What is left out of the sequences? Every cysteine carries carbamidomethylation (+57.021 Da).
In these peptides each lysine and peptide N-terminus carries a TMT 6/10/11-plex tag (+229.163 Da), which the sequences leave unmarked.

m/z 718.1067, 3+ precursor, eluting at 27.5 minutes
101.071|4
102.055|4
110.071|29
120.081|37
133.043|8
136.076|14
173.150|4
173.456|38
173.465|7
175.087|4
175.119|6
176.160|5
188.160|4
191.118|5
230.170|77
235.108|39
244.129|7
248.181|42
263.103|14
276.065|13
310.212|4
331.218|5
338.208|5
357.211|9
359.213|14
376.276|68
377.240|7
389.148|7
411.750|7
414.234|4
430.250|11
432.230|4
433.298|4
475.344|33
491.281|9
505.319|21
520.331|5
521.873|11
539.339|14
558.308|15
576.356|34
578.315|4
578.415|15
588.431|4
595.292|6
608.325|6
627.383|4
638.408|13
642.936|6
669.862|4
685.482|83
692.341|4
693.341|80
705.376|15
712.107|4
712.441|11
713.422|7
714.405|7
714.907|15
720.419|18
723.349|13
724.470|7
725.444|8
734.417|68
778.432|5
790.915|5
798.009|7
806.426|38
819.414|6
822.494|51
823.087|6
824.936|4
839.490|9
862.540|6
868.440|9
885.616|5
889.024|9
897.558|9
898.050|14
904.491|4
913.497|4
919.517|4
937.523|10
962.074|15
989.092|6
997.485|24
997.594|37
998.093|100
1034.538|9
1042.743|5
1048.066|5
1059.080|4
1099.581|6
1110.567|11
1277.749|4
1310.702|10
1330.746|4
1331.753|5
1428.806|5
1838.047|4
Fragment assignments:
  376.276 y1+ +K
  475.344 y2+ +V
  588.431 y3+ +L
  685.482 y4+ +P
  1042.743 y5+ +K
  521.873 y5++
  578.415 y6++ +I
  642.936 y7++ +E
  724.470 y8++ +Y
  798.009 y9++ +F
  897.558 y11++ +AQ
  359.213 b1+ +E
  430.250 b2+ +A
  558.308 b3+ +Q
  705.376 b4+ +F
  868.440 b5+ +Y
  997.485 b6+ +E
  1110.567 b7+ +I
  734.417 b8++ +K
  839.490 b10++ +PL
  889.024 b11++ +V
  331.218 a1+
  712.107 prec-H2O+++
  310.212 internal-PLV
  101.071 imm(Q)
  102.055 imm(E)
  120.081 imm(F)
  136.076 imm(Y)
  230.170 intact tag
Peptide call: EAQFYEIKPLVK
How sure: 99%
Theoretical neutral mass: 2151.2912 Da; Intensity explained: 39%; Cleavages seen: 11 of 11; Protein: BTB/POZ domain-containing protein KCTD14 (KCTD14, Q9BQ13); Protein positions: 109-120; Species: Homo sapiens; Neutral mass: 2151.298 Da

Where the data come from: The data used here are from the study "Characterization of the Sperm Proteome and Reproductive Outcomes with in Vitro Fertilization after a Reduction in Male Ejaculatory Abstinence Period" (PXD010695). The sample derives from Homo sapiens. Sample details: material: sperm from semen; clinical group: normal. Enzyme used for proteolysis: trypsin. The instrument was Orbitrap Fusion, and the fragmentation method was HCD.